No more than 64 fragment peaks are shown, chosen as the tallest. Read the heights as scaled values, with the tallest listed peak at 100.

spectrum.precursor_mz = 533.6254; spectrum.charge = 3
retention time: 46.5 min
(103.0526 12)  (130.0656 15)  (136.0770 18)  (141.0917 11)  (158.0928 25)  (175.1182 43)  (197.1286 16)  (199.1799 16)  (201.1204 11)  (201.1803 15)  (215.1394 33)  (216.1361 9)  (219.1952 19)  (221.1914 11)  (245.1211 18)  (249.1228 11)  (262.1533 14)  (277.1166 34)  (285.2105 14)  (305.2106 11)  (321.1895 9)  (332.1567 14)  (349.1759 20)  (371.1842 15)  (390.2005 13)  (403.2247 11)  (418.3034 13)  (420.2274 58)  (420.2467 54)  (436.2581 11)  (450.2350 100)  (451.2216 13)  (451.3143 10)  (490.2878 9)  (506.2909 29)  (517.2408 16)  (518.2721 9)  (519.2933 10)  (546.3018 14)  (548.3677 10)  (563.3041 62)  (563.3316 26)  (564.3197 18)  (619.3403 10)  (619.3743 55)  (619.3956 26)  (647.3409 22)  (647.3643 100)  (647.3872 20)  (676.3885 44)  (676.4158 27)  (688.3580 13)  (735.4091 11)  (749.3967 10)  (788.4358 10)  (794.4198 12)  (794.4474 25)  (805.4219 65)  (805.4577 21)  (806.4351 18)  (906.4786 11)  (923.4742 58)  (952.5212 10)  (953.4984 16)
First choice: [+304.2054]-DNLFEIITSSR (prob. 99%)
Formula: C63[13C]7H115N18[15N]O23 | Monoisotopic mass: 1597.8618 Da | Precursor mass error: -4.7 ppm | Explained intensity: 52% | Protein match: PH domain-containing protein (PLEKHA2, A0ABI7ZFH9) | Location: 296-306 | Protein's organism: Felis catus | Order not shown by the fragments: N2-L3, T8-S9
Interpreted peaks: [(647.3643, "b3"), (450.2350, "y4"), (563.3041, "y5"), (923.4742, "b5"), (619.3743, "a3"), (420.2467, "b1"), (676.3885, "y6"), (175.1182, "y1"), (277.1166, "internal FE"), (215.1394, "internal IT"), (506.2909, "a2"), (158.0928, "y1-NH3"), (794.4474, "b4"), (245.1211, "y2-NH3"), (197.1286, "internal IT-H2O"), (262.1533, "y2"), (332.1567, "y3-NH3"), (390.2005, "internal LFE"), (305.2106, "whole tag"), (403.2247, "y7++"), (249.1228, "internal FE-CO"), (952.5212, "y8")]

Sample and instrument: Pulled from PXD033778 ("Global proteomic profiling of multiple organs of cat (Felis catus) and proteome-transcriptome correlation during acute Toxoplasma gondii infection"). The sample was prepared from Felis catus. Recorded for this sample: time: 7 days post-infection. Digestion protease: trypsin. The measurements were made on TripleTOF 5600.